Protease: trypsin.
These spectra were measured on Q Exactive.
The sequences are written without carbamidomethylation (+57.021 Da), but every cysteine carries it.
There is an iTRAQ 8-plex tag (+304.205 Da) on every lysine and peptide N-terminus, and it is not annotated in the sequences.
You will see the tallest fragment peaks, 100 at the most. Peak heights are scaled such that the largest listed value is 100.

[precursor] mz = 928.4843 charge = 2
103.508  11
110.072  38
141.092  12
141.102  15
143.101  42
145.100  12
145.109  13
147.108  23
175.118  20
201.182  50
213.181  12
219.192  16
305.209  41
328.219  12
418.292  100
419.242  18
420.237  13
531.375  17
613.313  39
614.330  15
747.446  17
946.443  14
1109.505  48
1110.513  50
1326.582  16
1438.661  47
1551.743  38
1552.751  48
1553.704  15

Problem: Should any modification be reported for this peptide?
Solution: No, none.

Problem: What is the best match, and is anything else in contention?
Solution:
1) ILTDYGFEGHPFR - secure

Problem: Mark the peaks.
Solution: Imm-H = 110.07 | y1 = 175.12 | cleaved tag = 305.21 | b1 = 418.29 | b2 = 531.38 | y5 = 613.31 | b4 = 747.45 | y8 = 946.44 | y9 = 1109.51 | y9 13C = 1110.51 | y12 = 1438.66

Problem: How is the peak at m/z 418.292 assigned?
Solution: At m/z 418.292: b1, corresponding to the first residue (I), charge 1+.

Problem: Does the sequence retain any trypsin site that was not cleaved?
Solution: There are none.

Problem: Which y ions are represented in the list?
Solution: y1, y5, y8, y9 and y12.